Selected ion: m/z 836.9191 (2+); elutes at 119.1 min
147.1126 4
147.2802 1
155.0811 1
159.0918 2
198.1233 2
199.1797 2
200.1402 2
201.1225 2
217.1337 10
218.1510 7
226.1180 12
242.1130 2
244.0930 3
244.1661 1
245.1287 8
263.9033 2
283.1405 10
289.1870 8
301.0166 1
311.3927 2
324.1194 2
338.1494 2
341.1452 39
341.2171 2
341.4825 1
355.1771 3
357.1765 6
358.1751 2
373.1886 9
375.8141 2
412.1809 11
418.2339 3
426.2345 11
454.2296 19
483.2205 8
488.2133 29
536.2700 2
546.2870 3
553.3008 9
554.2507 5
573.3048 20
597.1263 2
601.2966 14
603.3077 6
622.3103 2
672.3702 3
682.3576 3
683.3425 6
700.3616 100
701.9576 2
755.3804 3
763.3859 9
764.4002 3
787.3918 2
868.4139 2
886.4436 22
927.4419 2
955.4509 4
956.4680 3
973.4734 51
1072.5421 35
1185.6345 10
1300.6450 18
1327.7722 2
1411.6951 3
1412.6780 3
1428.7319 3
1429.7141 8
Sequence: FPQDIVSWPGQEAAK - confident
Mods: none
Calculated monoisotopic mass: 1671.8257 Da
Error: -1.2 ppm
Share of listed intensity explained: 88%
Backbone bonds with an ion: 14 of 14
Neutral mass: 1671.824 Da
Order not shown by the fragments: none
Matched peaks:
y1 +K 147.1126
y2 +A 218.1510
y3 +A 289.1870
y4 +E 418.2339
y5 +Q 546.2870
y6 +G 603.3077
y8 +WP 886.4436
y10 +VS 1072.5421
y11 +I 1185.6345
y12 +D 1300.6450
y13 +Q 1428.7319
y14^2 +P 763.3859
b2 +FP 245.1287
b3 +Q 373.1886
b4 +D 488.2133
b5 +I 601.2966
b6 +V 700.3616
b7 +S 787.3918
b8 +W 973.4734
y2-H2O 200.1402
y2-NH3 201.1225
y13-NH3 1411.6951
b3-H2O 355.1771
b6-H2O 682.3576
b6-NH3 683.3425
b8-H2O 955.4509
b8-NH3 956.4680
a2 217.1337
a5 573.3048
a6 672.3702
int. PG 155.0811
int. PQ-CO 198.1233
int. PQ 226.1180
int. QD 244.0930
int. PGQ 283.1405
int. PQD 341.1452
int. QDI 357.1765
int. PGQE 412.1809
int. PQDI 454.2296
int. PGQEA 483.2205
int. PQDIV 553.3008
W immonium 159.0918

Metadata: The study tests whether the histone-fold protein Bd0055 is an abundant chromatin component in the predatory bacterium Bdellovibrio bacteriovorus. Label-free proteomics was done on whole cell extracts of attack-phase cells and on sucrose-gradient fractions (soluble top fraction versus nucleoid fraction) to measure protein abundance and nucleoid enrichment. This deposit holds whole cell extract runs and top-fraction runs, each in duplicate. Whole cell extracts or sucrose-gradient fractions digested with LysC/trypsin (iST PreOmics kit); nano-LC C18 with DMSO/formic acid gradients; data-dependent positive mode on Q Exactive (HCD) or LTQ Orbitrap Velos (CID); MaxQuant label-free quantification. Sample details: organism: Bdellovibrio bacteriovorus; material: cells; extract: whole cell extract; method: Q Exactive, HCD, 120 min gradient. The digest was prepared with trypsin. Acquired with HCD fragmentation.